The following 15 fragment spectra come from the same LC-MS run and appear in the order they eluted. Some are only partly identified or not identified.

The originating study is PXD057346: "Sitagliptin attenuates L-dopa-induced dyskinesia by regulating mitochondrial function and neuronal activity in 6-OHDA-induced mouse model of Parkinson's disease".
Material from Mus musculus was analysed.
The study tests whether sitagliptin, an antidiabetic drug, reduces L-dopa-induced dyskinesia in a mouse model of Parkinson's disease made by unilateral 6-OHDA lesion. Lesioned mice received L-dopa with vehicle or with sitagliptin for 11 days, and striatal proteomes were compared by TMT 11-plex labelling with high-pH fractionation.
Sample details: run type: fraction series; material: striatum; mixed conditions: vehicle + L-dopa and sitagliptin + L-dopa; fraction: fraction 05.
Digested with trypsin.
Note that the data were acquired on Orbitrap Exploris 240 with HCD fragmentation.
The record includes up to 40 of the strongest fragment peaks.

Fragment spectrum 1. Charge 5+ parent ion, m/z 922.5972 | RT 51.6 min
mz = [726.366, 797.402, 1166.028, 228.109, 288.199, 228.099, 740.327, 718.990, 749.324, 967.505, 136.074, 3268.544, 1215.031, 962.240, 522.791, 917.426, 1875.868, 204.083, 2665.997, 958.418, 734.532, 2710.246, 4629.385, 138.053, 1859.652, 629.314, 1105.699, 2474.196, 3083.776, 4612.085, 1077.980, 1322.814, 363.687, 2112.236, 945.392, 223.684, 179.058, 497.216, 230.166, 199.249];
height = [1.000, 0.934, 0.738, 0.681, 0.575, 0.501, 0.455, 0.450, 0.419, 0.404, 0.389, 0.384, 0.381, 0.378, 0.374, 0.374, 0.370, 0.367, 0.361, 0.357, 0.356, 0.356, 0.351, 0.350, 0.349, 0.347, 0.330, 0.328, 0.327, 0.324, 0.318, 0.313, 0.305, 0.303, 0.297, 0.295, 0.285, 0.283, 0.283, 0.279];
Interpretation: [TMT6plex]-RC[Carbamidomethyl]LNAC[Carbamidomethyl]SGRGHC[Carbamidomethyl]QEGLC[Carbamidomethyl]IC[Carbamidomethyl]EEGYQGPDC[Carbamidomethyl]SAVAPPEDLR with an M+1 precursor - 60%
Assigned peaks: 726.366 y6 | 797.402 y7 | 288.199 y2 | 749.324 b17(3+) | 967.505 y9 | 136.074 immonium Y | 958.418 b14(2+) | 629.314 y5 | 363.687 y6(2+) | 945.392 b22(3+) | 230.166 cleaved tag

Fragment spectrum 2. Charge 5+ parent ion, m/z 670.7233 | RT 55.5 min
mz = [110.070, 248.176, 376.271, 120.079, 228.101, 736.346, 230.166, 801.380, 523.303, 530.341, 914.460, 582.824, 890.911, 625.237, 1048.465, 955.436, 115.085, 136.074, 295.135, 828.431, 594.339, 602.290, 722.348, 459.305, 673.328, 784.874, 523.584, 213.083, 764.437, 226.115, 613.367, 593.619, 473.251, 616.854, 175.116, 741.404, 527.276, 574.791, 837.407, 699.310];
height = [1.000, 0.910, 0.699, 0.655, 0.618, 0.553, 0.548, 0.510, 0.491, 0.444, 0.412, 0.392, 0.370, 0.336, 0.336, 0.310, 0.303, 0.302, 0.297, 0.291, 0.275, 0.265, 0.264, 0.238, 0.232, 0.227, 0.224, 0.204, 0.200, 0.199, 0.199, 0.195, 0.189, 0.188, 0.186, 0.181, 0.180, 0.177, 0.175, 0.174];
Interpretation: [TMT6plex]-ENEAQLPHHGEPPDEADLSPQSFAM[Oxidation]K[TMT6plex] with an M+1 precursor - 95%
Theoretical neutral mass: 3347.6134 Da
Assigned peaks: 110.070 immonium H | 376.271 y1 | 120.079 immonium F | 736.346 b11(2+) | 230.166 cleaved tag | 801.380 b5 | 523.303 y2 | 530.341 y3-CH4SO | 914.460 b6 | 890.911 b14(2+) | 625.237 int. PPDEAD | 1048.465 b17(2+) | 955.436 b15(2+) | 828.431 y5 | 594.339 y3 | 602.290 b3 | 459.305 y2-CH4SO | 673.328 b4 | 784.874 b12(2+) | 523.584 b12(3+) | 213.083 int. PD | 764.437 y5-CH4SO | 226.115 int. PQ | 473.251 b2 | 741.404 y4 | 527.276 y7(2+) | 574.791 b8(2+) | 699.310 b17(3+)

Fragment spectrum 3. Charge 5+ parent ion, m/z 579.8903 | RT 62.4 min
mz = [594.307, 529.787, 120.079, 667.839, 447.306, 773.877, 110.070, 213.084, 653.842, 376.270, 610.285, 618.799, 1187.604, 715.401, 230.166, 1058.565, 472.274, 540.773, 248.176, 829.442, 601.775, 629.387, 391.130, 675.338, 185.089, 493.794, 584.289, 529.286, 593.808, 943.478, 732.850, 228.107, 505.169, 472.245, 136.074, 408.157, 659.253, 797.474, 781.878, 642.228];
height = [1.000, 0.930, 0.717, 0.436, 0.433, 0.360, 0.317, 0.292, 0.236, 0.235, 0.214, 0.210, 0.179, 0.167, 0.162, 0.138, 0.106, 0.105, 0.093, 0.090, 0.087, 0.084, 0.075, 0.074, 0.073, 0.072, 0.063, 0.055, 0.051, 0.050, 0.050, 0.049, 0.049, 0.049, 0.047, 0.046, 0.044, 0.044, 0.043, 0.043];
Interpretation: [TMT6plex]-LRFPAEDEFPDLS[Dehydrated]SHNNHMAK[TMT6plex] - 75%; else [TMT6plex]-LRFPAEDEFPDLSS[Dehydrated]HNNHMAK[TMT6plex] - 15%
Assigned peaks (top candidate): 594.307 b8(2+) | 529.787 b7(2+) | 120.079 immonium F | 667.839 b9(2+) | 447.306 y2 | 773.877 b11(2+) | 110.070 immonium H | 213.084 int. PD | 376.270 y1 | 610.285 y9-NH3(2+) | 618.799 y9(2+) | 1187.604 b8 | 715.401 y4 | 230.166 cleaved tag | 1058.565 b7 | 472.274 b6(2+) | 540.773 y7(2+) | 829.442 y5 | 629.387 b3-NH3 | 675.338 y10(2+) | 185.089 int. PD-CO | 584.289 y8(2+) | 943.478 y6 | 732.850 y11(2+) | 472.245 y6(2+) | 408.157 int. S[Dehydrated]SHN | 797.474 b5-NH3

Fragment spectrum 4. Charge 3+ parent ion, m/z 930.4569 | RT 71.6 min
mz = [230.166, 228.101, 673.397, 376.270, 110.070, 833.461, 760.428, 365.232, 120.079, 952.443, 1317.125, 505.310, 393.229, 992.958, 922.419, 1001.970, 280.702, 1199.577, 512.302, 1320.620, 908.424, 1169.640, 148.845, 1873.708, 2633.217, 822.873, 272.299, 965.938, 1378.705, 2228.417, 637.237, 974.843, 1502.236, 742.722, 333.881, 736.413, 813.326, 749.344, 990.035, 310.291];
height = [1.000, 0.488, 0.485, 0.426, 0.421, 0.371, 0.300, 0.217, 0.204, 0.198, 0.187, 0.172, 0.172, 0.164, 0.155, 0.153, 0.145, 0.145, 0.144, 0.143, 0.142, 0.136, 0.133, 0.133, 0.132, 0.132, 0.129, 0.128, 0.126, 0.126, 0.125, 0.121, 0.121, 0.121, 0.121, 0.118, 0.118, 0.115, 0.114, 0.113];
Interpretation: [TMT6plex]-YFGGTEDRLS[Dehydrated]C[Carbamidomethyl]FAQSVSPAEK[TMT6plex] - 15%; else [TMT6plex]-YFGGT[Dehydrated]EDRLSC[Carbamidomethyl]FAQSVSPAEK[TMT6plex] - 10%; else [TMT6plex]-YFGGTED[Dehydrated]RLSC[Carbamidomethyl]FAQSVSPAEK[TMT6plex] - 5%
Assigned peaks (top candidate): 230.166 cleaved tag | 673.397 y4 | 376.270 y1 | 760.428 y5 | 365.232 a1 | 120.079 immonium F | 505.310 y2 | 393.229 b1 | 922.419 b14(2+) | 512.302 a2 | 1320.620 b10-NH3 | 822.873 b12(2+) | 965.938 b15(2+) | 749.344 b11(2+)

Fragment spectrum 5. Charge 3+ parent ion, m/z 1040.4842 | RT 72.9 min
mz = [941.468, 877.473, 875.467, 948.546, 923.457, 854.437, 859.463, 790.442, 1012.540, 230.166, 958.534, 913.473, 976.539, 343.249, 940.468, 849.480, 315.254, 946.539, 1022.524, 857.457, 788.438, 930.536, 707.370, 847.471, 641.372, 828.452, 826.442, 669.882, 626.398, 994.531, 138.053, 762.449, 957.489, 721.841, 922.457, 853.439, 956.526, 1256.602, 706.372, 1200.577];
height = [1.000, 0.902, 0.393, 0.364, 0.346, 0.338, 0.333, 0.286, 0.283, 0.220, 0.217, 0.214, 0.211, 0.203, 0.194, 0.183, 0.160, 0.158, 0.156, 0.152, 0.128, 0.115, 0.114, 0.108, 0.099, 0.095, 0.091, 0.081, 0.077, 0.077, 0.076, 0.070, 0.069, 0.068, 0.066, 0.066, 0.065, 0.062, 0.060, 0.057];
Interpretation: [TMT6plex]-LPSVSDENENQLAGDGPAGLTTSEGAM[Oxidation]GR with an M+1 precursor - 55%
Assigned peaks: 343.249 b1 | 315.254 a1 | 828.452 b6 | 626.398 b4 | 1200.577 b9

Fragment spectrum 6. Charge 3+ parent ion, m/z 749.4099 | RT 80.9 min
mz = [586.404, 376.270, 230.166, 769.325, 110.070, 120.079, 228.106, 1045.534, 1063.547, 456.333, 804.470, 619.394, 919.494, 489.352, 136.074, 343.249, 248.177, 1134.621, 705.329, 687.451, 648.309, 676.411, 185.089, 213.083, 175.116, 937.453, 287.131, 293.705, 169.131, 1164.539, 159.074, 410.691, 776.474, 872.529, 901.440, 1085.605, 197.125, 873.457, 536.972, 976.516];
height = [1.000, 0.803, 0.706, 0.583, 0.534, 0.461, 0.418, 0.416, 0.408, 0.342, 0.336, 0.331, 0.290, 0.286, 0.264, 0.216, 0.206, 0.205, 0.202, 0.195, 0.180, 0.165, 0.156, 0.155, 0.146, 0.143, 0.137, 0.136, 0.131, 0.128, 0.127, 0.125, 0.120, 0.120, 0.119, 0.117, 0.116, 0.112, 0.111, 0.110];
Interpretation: [TMT6plex]-LLYGQN[Deamidated]GSVPN[Deamidated]GQTPLK[TMT6plex] - 95%
Theoretical neutral mass: 2245.2360 Da
Assigned peaks: 586.404 y3 | 376.270 y1 | 230.166 cleaved tag | 1045.534 b8-H2O | 1063.547 b8 | 456.333 b2 | 804.470 b5 | 619.394 b3 | 919.494 b6 | 489.352 y2 | 136.074 immonium Y | 343.249 b1 | 687.451 y4 | 676.411 b4 | 185.089 int. PN[Deamidated]-CO | 213.083 int. PN[Deamidated] | 287.131 int. GQT | 293.705 y3(2+) | 169.131 int. VP-CO | 776.474 a5 | 872.529 y6 | 197.125 int. VP | 976.516 b7

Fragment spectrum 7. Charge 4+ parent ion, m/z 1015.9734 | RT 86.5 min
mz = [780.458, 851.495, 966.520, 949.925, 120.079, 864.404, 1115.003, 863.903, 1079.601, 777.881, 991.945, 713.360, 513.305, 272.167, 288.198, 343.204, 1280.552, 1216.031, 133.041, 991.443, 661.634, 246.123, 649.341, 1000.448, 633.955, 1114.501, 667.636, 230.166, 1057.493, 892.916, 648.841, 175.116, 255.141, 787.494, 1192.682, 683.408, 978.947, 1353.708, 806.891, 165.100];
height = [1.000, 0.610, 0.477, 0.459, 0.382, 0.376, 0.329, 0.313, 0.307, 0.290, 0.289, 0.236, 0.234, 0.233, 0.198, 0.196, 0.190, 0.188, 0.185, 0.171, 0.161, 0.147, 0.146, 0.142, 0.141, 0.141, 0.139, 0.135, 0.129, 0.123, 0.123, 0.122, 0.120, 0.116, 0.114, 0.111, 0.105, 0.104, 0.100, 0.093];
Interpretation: [TMT6plex]-AK[TMT6plex]EHENEEEGDGDTLDSDEFC[Carbamidomethyl]ILDAPGLGIAPR with an M+3 precursor - 99%
Theoretical neutral mass: 4056.9264 Da
Assigned peaks: 780.458 y8 | 851.495 y9 | 966.520 y10 | 949.925 b13(2+) | 120.079 immonium F | 864.404 b11(2+) isotope | 1115.003 b16(2+) isotope | 863.903 b11(2+) | 1079.601 y11 | 777.881 b9(2+) | 991.945 b14-H2O(2+) isotope | 713.360 b8(2+) | 513.305 y5 | 272.167 y2 | 343.204 y3 | 133.041 immonium C(cam) | 991.443 b14-H2O(2+) | 649.341 b7(2+) isotope | 1000.448 b14(2+) | 1114.501 b16(2+) | 230.166 cleaved tag | 648.841 b7(2+) | 175.116 y1 | 255.141 y2-NH3 | 787.494 b3 | 1192.682 y12 | 683.408 y7

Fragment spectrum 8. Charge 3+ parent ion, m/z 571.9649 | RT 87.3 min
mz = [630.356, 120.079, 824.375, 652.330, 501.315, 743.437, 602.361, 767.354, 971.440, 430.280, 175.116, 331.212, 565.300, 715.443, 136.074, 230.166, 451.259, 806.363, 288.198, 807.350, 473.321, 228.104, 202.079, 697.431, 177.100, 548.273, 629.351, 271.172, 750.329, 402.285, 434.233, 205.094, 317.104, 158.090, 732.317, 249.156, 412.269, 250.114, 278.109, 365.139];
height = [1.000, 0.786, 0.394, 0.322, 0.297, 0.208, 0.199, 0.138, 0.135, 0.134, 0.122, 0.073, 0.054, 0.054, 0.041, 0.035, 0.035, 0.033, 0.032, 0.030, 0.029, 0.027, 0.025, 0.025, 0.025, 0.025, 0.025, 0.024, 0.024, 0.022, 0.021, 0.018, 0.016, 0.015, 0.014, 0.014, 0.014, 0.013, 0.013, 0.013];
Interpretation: [TMT6plex]-TVAEIFGN[Deamidated]SNYLR - 99%
Theoretical neutral mass: 1712.8936 Da
Assigned peaks: 630.356 b4 | 120.079 immonium F | 824.375 y7 | 652.330 y5 | 501.315 b3 | 743.437 b5 | 602.361 a4 | 767.354 y6 | 971.440 y8 | 430.280 b2 | 175.116 y1 | 331.212 b1 | 565.300 y4 | 715.443 a5 | 136.074 immonium Y | 230.166 cleaved tag | 451.259 y3 | 806.363 y7-H2O | 288.198 y2 | 807.350 y7-NH3 | 473.321 a3 | 202.079 int. SN | 177.100 int. FG-CO | 548.273 y4-NH3 | 271.172 y2-NH3 | 750.329 y6-NH3 | 402.285 a2 | 434.233 y3-NH3 | 205.094 int. FG | 317.104 int. N[Deamidated]SN | 158.090 y1-NH3 | 412.269 b2-H2O | 250.114 int. NY-CO | 278.109 int. NY | 365.139 int. SNY

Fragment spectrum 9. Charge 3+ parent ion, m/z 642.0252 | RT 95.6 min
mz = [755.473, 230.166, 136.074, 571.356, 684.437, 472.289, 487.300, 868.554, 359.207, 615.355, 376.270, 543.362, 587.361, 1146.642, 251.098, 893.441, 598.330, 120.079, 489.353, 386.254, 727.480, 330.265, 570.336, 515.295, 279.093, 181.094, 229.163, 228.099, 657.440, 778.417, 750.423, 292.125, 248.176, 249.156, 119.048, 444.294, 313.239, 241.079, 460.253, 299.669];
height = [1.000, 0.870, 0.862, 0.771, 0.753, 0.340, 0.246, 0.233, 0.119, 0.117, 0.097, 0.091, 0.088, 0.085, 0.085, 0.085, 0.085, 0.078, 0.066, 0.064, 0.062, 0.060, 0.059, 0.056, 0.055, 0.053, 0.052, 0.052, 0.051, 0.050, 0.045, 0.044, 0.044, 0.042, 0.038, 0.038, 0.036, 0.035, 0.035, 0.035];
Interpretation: [TMT6plex]-ELVLALYDYQE[Dehydrated]K[TMT6plex] - 90%
Theoretical neutral mass: 1923.0759 Da
Assigned peaks: 755.473 b5 | 230.166 cleaved tag | 136.074 immonium Y | 571.356 b3 | 684.437 b4 | 472.289 b2 | 487.300 y2 | 868.554 b6 | 359.207 b1 | 615.355 y3 | 376.270 y1 | 543.362 a3 | 1146.642 b8 | 251.098 int. YD-CO | 893.441 y5 | 598.330 y3-NH3 | 727.480 a5 | 279.093 int. YD | 778.417 y4 | 292.125 int. YQ | 444.294 a2 | 299.669 y3-NH3(2+)

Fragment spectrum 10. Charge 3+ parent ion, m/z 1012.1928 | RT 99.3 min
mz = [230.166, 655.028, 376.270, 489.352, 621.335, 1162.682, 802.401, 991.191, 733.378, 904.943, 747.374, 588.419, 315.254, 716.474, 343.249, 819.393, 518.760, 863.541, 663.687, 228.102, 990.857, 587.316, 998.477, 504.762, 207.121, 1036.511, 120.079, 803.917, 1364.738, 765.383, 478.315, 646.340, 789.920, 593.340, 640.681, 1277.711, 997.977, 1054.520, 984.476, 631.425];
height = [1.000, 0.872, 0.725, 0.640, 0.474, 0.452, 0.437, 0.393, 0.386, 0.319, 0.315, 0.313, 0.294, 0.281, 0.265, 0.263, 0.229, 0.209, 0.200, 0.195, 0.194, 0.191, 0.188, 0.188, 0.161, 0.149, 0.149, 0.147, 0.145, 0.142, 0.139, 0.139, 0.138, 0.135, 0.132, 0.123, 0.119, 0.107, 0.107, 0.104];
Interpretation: [TMT6plex]-IYDM[Oxidation]DK[TMT6plex]DGYISN[Ammonia-loss]GELFQVLK[TMT6plex] - 35%
Assigned peaks: 230.166 cleaved tag | 376.270 y1 | 489.352 y2 | 621.335 b3 | 1162.682 y8 | 991.191 prec-CH4SO(3+) isotope | 588.419 y3 | 315.254 a1 | 716.474 y4 | 343.249 b1 | 819.393 b5-CH4SO | 863.541 y5 | 990.857 prec-CH4SO(3+) | 120.079 immonium F | 478.315 a2 | 593.340 a3

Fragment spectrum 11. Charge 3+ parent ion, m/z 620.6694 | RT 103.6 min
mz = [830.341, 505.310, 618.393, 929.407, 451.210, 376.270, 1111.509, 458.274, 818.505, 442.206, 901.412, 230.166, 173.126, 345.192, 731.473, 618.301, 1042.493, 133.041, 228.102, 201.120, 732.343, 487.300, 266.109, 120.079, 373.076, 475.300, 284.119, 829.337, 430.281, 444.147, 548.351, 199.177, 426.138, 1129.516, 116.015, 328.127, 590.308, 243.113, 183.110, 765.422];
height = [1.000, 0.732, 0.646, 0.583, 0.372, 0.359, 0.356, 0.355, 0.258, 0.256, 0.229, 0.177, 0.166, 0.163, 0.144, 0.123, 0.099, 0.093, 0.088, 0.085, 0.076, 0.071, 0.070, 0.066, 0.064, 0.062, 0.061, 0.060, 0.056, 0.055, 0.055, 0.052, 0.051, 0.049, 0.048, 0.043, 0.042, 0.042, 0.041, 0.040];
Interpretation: [TMT6plex]-DIC[Carbamidomethyl]N[Ammonia-loss]DVLSLLEK[TMT6plex] - 50%
Assigned peaks: 830.341 b5 | 505.310 y2 | 618.393 y3 | 929.407 b6 | 376.270 y1 | 1111.509 b8-H2O | 458.274 b2 | 818.505 y5 | 901.412 a6 | 230.166 cleaved tag | 173.126 int. LS-CO | 345.192 b1 | 731.473 y4 | 618.301 b3 | 1042.493 b7 | 133.041 immonium C(cam) | 201.120 int. LS | 487.300 y2-H2O | 373.076 int. C[Carbamidomethyl]N[Ammonia-loss]D | 430.281 a2 | 1129.516 b8 | 590.308 a3 | 183.110 int. LS-H2O

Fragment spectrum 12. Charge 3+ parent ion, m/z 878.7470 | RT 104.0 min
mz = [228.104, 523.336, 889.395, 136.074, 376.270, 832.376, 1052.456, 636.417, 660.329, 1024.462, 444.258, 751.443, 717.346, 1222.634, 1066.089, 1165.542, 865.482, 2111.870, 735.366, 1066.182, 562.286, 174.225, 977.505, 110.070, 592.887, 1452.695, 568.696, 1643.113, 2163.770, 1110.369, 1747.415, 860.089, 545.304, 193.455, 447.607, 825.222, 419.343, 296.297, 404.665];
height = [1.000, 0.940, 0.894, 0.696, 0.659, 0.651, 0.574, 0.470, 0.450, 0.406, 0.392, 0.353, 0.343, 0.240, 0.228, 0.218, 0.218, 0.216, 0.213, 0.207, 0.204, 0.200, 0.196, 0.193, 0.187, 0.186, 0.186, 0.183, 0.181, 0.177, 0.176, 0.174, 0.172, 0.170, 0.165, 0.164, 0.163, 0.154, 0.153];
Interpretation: [TMT6plex]-VDTDGN[Deamidated]GYISC[Carbamidomethyl]N[Deamidated]ELNDLFK[TMT6plex] - 95%
Theoretical neutral mass: 2633.2573 Da
Assigned peaks: 523.336 y2 | 889.395 b7 | 136.074 immonium Y | 376.270 y1 | 832.376 b6 | 1052.456 b8 | 636.417 y3 | 660.329 b4 | 1024.462 a8 | 444.258 b2 | 751.443 y4 | 717.346 b5 | 1222.634 y8 | 1165.542 b9 | 865.482 y5 | 545.304 b3

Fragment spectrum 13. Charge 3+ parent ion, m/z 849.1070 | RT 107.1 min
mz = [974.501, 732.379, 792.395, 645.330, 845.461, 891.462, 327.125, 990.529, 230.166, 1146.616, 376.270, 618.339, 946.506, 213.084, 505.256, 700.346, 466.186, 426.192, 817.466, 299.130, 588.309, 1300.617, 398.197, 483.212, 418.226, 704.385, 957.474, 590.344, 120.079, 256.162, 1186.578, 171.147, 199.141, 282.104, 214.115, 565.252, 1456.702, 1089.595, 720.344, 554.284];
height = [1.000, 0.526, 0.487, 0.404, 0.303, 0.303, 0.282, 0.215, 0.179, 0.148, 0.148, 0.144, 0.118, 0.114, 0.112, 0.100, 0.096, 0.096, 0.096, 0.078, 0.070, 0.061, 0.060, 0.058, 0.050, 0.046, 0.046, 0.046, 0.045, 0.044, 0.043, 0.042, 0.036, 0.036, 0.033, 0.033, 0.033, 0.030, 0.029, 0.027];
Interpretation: [TMT6plex]-GMSLNLEPDNVGVVVFGN[Ammonia-loss]DK[TMT6plex] - 75%
Assigned peaks: 974.501 b7 | 732.379 b5 | 792.395 y5 | 645.330 y4 | 845.461 b6 | 891.462 y6 | 327.125 int. PDN | 990.529 y7 | 230.166 cleaved tag | 1146.616 y9 | 376.270 y1 | 618.339 b4 | 946.506 a7 | 213.084 int. PD | 505.256 b3 | 426.192 int. PDNV | 817.466 a6 | 588.309 y3 | 1300.617 b10 | 483.212 int. PDNVG | 418.226 b2 | 704.385 a5 | 957.474 b7-NH3 | 590.344 a4 | 120.079 immonium F | 256.162 int. VGV | 1186.578 b9 | 171.147 int. VV-CO | 199.141 int. VV | 214.115 int. NV | 1456.702 b12 | 1089.595 y8

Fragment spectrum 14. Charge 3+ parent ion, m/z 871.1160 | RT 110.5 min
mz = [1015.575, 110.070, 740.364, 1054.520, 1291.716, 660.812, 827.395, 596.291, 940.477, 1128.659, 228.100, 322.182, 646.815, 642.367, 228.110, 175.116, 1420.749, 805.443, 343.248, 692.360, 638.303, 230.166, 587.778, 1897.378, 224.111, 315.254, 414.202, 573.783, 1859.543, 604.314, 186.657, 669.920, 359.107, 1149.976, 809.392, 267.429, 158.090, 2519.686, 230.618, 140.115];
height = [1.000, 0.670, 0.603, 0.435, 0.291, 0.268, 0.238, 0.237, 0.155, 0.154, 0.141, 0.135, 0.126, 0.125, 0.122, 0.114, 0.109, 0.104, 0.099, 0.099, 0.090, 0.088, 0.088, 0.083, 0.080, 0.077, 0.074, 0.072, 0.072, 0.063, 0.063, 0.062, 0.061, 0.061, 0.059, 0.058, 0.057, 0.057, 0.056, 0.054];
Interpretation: [TMT6plex]-IANDN[Ammonia-loss]SLNHEYLPILGLAEFR - 35%; else [TMT6plex]-IAN[Ammonia-loss]DNSLNHEYLPILGLAEFR - 35%
Assigned peaks (top candidate): 1015.575 y9 | 110.070 immonium H | 740.364 b5 | 1054.520 b8 | 1291.716 y11 | 660.812 b10(2+) | 827.395 b6 | 596.291 b9(2+) | 940.477 b7 | 1128.659 y10 | 322.182 y2 | 175.116 y1 | 1420.749 y12 | 805.443 y7 | 343.248 b1 | 692.360 y6 | 230.166 cleaved tag | 587.778 b9-NH3(2+) | 315.254 a1 | 809.392 b6-H2O | 158.090 y1-NH3

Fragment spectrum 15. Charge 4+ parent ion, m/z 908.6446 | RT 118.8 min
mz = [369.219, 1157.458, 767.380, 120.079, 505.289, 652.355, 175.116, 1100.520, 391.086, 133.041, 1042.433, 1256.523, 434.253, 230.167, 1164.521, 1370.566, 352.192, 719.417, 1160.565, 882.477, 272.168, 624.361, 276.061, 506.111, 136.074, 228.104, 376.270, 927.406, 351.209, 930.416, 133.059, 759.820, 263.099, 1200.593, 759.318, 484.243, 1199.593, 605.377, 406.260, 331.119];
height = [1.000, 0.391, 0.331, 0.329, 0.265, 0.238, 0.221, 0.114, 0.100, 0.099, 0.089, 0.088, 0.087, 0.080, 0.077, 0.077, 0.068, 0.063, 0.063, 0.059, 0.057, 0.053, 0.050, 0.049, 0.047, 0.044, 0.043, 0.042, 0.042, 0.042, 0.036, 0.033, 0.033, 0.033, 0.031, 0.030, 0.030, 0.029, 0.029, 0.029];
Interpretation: [TMT6plex]-GFAFDC[Carbamidomethyl]DDVNFTTDNLC[Carbamidomethyl]FVGLM[Dioxidation]SM[Oxidation]IDPPR - 85%
Theoretical neutral mass: 3630.5978 Da
Assigned peaks: 369.219 y3 | 1157.458 b8 | 767.380 b5 | 120.079 immonium F | 505.289 b3 | 652.355 b4 | 175.116 y1 | 1100.520 y10-CH4SO | 391.086 int. DC[Carbamidomethyl]D | 133.041 immonium C(cam) | 1042.433 b7 | 1256.523 b9 | 434.253 b2 | 230.167 cleaved tag | 1164.521 y10 | 1370.566 b10 | 352.192 y3-NH3 | 272.168 y2 | 624.361 a4 | 276.061 int. DC[Carbamidomethyl] | 506.111 int. DC[Carbamidomethyl]DD | 927.406 b6 | 351.209 y3-H2O | 930.416 y8-CH4SO | 263.099 int. FD | 1200.593 y11-CH4SO isotope | 484.243 y4 | 1199.593 y11-CH4SO | 406.260 a2 | 331.119 int. TDN